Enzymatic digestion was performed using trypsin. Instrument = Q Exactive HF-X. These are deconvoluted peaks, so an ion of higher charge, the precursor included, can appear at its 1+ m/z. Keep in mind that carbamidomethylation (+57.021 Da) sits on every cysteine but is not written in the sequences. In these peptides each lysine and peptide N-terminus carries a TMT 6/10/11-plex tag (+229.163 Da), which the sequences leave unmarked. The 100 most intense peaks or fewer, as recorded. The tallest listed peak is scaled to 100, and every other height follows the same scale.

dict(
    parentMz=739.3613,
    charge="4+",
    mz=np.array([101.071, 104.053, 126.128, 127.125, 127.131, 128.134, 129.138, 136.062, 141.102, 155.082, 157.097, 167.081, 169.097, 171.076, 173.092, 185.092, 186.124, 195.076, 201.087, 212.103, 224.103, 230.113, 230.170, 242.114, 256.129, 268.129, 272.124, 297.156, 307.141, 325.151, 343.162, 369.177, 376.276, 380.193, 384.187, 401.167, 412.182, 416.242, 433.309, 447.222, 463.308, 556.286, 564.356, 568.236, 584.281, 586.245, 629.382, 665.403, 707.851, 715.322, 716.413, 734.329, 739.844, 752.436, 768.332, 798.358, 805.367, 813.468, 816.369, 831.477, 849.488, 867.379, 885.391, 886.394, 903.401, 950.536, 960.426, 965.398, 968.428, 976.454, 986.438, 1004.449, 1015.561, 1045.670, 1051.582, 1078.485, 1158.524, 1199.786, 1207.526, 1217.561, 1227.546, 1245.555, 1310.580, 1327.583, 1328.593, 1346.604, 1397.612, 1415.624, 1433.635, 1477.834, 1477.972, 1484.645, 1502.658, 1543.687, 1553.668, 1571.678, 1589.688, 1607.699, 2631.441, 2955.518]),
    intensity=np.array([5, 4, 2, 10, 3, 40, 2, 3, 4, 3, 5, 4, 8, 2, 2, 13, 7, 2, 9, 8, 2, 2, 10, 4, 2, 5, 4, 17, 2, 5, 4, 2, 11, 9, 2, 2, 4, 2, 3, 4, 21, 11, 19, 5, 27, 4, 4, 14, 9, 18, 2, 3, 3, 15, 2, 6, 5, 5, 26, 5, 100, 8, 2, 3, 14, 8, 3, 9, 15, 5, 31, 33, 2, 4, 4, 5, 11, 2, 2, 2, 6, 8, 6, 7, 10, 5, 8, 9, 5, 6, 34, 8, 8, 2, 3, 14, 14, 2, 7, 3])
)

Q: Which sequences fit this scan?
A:
* GCHMTSTPGSTSSSPAQTTPSTTSK - 0.99

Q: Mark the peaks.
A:
ion	m/z
imm Q	101.071
imm M	104.053
reporter	126.128
reporter	127.125
reporter	127.131
reporter	128.134
reporter	129.138
internal PA-CO	141.102
internal PG	155.082
internal SP-CO	157.097
internal SP-H2O	167.081
internal PA	169.097
internal SP	185.092
internal QT-H2O	212.103
internal PGS-H2O	224.103
internal QT	230.113
cleaved tag	230.170
internal PGS	242.114
internal TPG	256.129
internal SSP	272.124
internal PAQ	297.156
internal STPG	343.162
y1	376.276
internal SPAQ	384.187
y6-H2O++	416.242
b2	447.222
y2	463.308
a3	556.286
y3	564.356
b3	584.281
y4	665.403
b4	715.322
y5	752.436
b5-H2O	798.358
b5	816.369
y6-H2O	831.477
y6	849.488
b6-H2O	885.391
b6	903.401
y7	950.536
a7	976.454
b7-H2O	986.438
b7	1004.449
y8	1051.582
b9	1158.524
a10	1217.561
b10-H2O	1227.546
b10	1245.555
b11-H2O	1328.593
b11	1346.604
b12-H2O	1415.624
b12	1433.635
b13-H2O	1502.658
b14-H2O	1589.688
b14	1607.699

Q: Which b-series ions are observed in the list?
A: b2, b3, b4, b5, b6, b7, b9, b10, b11, b12 and b14.

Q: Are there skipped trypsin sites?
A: Count: 0.